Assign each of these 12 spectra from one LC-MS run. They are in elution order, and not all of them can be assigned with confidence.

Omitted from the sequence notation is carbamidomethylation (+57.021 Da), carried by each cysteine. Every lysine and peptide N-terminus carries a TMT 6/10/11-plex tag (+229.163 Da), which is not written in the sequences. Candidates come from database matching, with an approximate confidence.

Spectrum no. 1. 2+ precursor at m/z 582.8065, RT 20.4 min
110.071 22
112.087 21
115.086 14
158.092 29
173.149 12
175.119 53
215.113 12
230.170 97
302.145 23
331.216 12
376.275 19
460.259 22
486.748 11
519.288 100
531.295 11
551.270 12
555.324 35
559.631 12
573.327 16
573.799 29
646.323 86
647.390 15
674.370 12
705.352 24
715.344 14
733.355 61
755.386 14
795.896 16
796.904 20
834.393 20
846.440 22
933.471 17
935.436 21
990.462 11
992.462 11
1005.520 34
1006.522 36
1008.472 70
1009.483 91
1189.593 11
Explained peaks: imm R-NH3 112.087 | y1-NH3 158.092 | y1 175.119 | y2-NH3 215.113 | tag ion 230.170 | y3-NH3 302.145 | b1 331.216 | b2 460.259 | y5 519.288 | b3 531.295 | prec-H2O²⁺ 573.799 | b4 646.323 | y7 705.352 | b5-H2O 715.344 | b5 733.355 | y8 834.393 | b6 846.440 | b7 933.471
Match: TEADSISGR
Probability correct: 0.99
Also possible: -
Precursor mass error: -0.1 ppm
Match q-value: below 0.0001
Observed mass: 1163.598 Da
Residues whose order the peaks leave open: none

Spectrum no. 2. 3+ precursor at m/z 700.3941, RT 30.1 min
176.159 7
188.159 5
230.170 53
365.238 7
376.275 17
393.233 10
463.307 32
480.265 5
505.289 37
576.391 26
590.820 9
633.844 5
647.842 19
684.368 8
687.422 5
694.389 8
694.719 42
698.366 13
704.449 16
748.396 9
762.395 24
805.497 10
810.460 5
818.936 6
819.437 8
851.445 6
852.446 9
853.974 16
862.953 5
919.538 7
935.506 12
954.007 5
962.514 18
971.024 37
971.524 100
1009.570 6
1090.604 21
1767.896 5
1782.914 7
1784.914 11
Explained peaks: tag ion 230.170 | a1 365.238 | y1 376.275 | b1 393.233 | y2 463.307 | b2 480.265 | b5²⁺ 505.289 | y3 576.391 | b7²⁺ 590.820 | b8²⁺ 647.842 | y4-NH3 687.422 | prec-H2O³⁺ 694.389 | prec-NH3³⁺ 694.719 | b9²⁺ 698.366 | y4 704.449 | b10²⁺ 762.395 | y5 805.497 | y11²⁺ 810.460 | b11²⁺ 818.936 | b11²⁺ iso1 819.437 | y12²⁺ 853.974 | y6 919.538 | b5 1009.570 | y8 1090.604
Match: YSGKDGNNTQLSK
Probability correct: 0.99
Also possible: -
Precursor mass error: -1.1 ppm
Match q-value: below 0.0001
Observed mass: 2098.160 Da
Residues whose order the peaks leave open: G3-D5, G6-N7

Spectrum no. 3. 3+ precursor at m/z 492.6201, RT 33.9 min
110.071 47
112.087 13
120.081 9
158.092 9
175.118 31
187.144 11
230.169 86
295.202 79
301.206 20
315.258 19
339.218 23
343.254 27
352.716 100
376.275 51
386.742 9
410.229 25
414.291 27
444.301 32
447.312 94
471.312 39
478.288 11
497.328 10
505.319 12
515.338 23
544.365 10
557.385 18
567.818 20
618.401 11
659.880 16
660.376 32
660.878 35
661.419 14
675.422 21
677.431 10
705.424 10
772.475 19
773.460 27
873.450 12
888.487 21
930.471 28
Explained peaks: tag ion 230.169 | b1 301.206 | y1 376.275 | b2 414.291 | y2 447.312 | b3-H2O 497.328 | b3 515.338 | b6 873.450 | b7 930.471
Match: ALTQDDGVAK
Probability correct: 0.99
Also possible: -
Precursor mass error: -0.8 ppm
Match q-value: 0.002
Observed mass: 1474.838 Da
Residues whose order the peaks leave open: Q4-D6

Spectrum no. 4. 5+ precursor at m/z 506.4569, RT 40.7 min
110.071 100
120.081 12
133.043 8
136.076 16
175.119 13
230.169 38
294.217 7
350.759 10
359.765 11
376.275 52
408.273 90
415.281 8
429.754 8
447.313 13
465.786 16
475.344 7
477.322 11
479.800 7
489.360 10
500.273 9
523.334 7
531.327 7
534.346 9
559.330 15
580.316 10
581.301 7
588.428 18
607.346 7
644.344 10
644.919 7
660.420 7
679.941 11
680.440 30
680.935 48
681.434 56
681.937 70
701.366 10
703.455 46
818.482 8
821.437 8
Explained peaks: imm H 110.071 | imm F 120.081 | imm C(cam) 133.043 | imm Y 136.076 | tag ion 230.169 | y1 376.275 | y2 447.313 | b7²⁺ 580.316 | y3 607.346 | b8²⁺ 644.344
Match: RFVFHNEQVYCPDCAK
Probability correct: 0.90
Also possible: -
Precursor mass error: -1.0 ppm
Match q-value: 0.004
Observed mass: 2527.248 Da
Residues whose order the peaks leave open: R1-E7, V9-D13

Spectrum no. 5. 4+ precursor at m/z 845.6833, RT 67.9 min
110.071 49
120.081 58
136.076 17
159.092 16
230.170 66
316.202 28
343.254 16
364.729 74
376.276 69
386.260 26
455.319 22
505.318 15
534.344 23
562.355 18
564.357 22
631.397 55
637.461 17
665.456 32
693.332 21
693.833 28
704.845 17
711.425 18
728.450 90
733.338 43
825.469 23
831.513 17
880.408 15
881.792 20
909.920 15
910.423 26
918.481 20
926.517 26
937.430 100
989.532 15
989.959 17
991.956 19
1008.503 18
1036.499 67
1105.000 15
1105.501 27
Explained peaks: imm H 110.071 | imm Y 136.076 | tag ion 230.170 | y4²⁺ 316.202 | b1 343.254 | y5²⁺ 364.729 | y1 376.276 | y3 534.344 | y4 631.397 | y5-NH3 711.425 | y5 728.450 | b14²⁺ 909.920 | b14²⁺ iso1 910.423 | b6 918.481 | b18-H2O²⁺ 1105.000 | b18-NH3²⁺ 1105.501
Match: LETMVDALSSCHMNYGTSVVVGAPPSAK
Probability correct: 0.90
Also possible: -
Precursor mass error: +0.4 ppm
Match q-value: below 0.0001
Observed mass: 3378.704 Da
Residues whose order the peaks leave open: E2-D6, A7-N14, Y15-A23, S26-A27

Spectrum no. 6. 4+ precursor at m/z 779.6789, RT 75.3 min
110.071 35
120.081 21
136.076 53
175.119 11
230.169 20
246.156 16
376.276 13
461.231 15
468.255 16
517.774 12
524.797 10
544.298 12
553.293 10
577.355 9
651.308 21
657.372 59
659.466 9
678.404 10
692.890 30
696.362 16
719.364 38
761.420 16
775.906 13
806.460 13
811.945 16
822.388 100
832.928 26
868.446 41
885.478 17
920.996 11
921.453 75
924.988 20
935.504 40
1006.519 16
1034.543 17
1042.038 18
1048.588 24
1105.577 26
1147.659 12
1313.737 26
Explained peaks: imm H 110.071 | imm F 120.081 | tag ion 230.169 | y1 376.276 | b3 577.355 | y11²⁺ 657.372 | b4 678.404 | y12²⁺ 692.890 | y13²⁺ 761.420 | b5 806.460 | y14²⁺ 811.945 | y15²⁺ 885.478 | y16²⁺ 920.996 | b6 935.504 | b7 1048.588 | b8 1147.659 | y11 1313.737
Match: VFTTQELVQAFTHAPAALEADRGGK
Probability correct: 0.99
Also possible: -
Precursor mass error: -0.1 ppm
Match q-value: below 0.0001
Observed mass: 3114.686 Da
Residues whose order the peaks leave open: V1-T3, P15-G24
Probable co-eluting peptide: EQGYDVIAYLANIGQKEDFEEAR (4+, m/z 779.91): y1 175.119 | y2 246.156 | y5 651.308 | b5 822.388 | b6 921.453 | b8 1105.577

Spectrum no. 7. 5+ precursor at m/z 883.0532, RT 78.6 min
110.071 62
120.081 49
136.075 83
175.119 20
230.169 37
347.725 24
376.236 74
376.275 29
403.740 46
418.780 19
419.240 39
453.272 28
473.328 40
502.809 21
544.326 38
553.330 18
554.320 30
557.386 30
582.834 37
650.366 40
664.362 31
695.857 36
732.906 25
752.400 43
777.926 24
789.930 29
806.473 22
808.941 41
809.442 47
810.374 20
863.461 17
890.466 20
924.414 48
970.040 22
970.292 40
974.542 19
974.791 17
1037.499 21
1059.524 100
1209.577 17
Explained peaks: imm H 110.071 | imm F 120.081 | y1 175.119 | tag ion 230.169 | b6²⁺ 403.740 | b7²⁺ 453.272 | b8²⁺ 502.809 | b9-H2O²⁺ 544.326 | b9²⁺ 553.330 | b12²⁺ 732.906 | b13²⁺ 789.930 | b6 806.473 | y7 810.374 | b14²⁺ 863.461 | y8 924.414 | y9 1037.499 | y11 1209.577
Match: AALPSHVVTMLDNFPTNLHPM[Oxidation]SQLSAAITALNSESNFAR
Probability correct: 0.90
Also possible: -
Precursor mass error: -0.2 ppm
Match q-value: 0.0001
Observed mass: 4410.230 Da
Residues whose order the peaks leave open: A1-H6, M10-D12, P15-I28, T29-A30, S33-A38

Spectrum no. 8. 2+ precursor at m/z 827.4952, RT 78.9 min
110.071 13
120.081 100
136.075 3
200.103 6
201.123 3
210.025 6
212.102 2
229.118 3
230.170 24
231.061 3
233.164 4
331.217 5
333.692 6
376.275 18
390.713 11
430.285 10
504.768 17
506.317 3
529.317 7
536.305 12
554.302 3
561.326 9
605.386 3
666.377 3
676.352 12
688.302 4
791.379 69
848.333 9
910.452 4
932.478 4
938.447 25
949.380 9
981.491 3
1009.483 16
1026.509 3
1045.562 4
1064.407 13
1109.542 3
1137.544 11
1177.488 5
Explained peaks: imm Y 136.075 | tag ion 230.170 | y1 376.275 | b2 506.317 | b3 605.386
Match: YLVLANMLMK
Probability correct: 0.90
Also possible: -
Precursor mass error: -0.3 ppm
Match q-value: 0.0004
Observed mass: 1652.976 Da
Residues whose order the peaks leave open: Y1-L2, L4-M9

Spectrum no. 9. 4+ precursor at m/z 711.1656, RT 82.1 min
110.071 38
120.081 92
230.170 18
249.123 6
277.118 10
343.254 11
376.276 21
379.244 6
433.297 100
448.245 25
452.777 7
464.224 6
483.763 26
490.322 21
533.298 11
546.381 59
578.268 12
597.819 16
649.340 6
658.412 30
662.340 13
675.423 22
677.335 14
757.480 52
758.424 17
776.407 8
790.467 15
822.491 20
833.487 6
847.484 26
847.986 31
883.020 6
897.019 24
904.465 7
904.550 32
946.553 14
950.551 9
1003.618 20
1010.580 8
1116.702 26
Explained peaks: imm H 110.071 | imm F 120.081 | tag ion 230.170 | int FE-CO 249.123 | int FE 277.118 | b1 343.254 | y1 376.276 | y2 433.297 | int PTHQ 464.224 | b2 490.322 | y3 546.381 | int PTHQN 578.268 | b4 658.412 | y4 675.423 | int PTHQNV 677.335 | b5 757.480 | b12²⁺ 790.467 | y5 822.491 | b13²⁺ 847.484 | b13²⁺ iso1 847.986 | b14²⁺ 897.019 | b6 904.550 | b15²⁺ 946.553 | y6 950.551 | b7 1003.618 | b16²⁺ 1010.580 | b8 1116.702
Match: LFPAVFVLPTHQNVVQFELGK
Probability correct: 0.99
Also possible: -
Precursor mass error: -0.9 ppm
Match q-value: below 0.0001
Observed mass: 2840.633 Da
Residues whose order the peaks leave open: P3-A4, P9-Q12

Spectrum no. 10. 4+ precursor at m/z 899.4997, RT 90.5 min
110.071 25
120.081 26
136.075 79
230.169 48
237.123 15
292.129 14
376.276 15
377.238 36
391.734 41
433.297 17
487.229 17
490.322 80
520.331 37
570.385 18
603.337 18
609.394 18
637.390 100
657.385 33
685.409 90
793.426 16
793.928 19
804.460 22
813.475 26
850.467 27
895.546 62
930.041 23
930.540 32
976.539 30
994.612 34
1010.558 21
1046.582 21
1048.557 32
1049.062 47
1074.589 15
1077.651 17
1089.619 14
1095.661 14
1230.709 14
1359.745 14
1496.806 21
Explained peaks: imm H 110.071 | imm F 120.081 | imm Y 136.075 | tag ion 230.169 | int YQ 292.129 | y1 376.276 | y2 433.297 | int PFNQ 487.229 | y3 520.331 | b3 570.385 | y4 657.385 | b4 685.409 | y5 804.460 | b6 895.546 | b7 994.612 | y7 1046.582 | y16²⁺ 1048.557 | y16²⁺ iso1 1049.062 | b8-H2O 1077.651 | b8 1095.661 | y9 1230.709 | y10 1359.745 | y11 1496.806
Match: INIDPLVTYQLPFNQLHEALELFHSGK
Probability correct: 0.99
Also possible: -
Precursor mass error: +1.3 ppm
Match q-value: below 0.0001
Observed mass: 3593.970 Da
Residues whose order the peaks leave open: I1-I3, P5-L6, Y9-L11, P12-L16, A19-L20, E21-L22

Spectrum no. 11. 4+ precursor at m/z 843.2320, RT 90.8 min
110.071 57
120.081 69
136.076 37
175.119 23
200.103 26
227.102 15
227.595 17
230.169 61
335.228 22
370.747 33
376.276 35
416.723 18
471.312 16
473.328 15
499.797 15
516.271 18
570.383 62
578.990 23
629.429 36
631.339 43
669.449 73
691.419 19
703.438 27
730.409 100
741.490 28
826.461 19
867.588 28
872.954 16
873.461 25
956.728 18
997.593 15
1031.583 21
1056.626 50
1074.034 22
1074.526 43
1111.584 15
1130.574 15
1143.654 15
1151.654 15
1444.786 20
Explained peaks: imm H 110.071 | imm F 120.081 | imm Y 136.076 | tag ion 230.169 | y6 997.593 | b19²⁺ 1151.654
Match: DFTPAAQAAFQKVVAGVAAALAHKYH
Probability correct: 0.60
Also possible: -
Observed mass: 3368.899 Da

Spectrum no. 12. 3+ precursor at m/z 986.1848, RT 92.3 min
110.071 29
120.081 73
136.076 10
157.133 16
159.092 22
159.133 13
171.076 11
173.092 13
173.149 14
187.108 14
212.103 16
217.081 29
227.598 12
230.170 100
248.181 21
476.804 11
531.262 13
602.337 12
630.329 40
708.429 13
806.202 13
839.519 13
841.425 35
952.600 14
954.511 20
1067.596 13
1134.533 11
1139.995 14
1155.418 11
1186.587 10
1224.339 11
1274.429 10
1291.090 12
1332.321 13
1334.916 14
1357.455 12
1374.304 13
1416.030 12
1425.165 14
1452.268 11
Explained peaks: imm H 110.071 | imm Y 136.076 | tag ion 230.170 | b3 531.262 | a4 602.337 | b4 630.329 | b6 841.425 | b7 954.511 | b8 1067.596 | y9 1134.533
Match: DDAVPNLIQLITNSVEMHAYTVQR
Probability correct: 0.90
Also possible: -
Precursor mass error: -0.0 ppm
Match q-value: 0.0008
Observed mass: 2955.533 Da
Residues whose order the peaks leave open: D1-A3, P5-N6, Q9-V15, E16-R24

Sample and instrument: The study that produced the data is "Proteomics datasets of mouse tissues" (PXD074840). The origin of the sample is Mus musculus. Experimental condition: strain: C57BL/6N; sex: male and female mixed in TMT set. Proteolytic enzyme: trypsin. Note that the data were acquired on Orbitrap Exploris 240 with HCD fragmentation.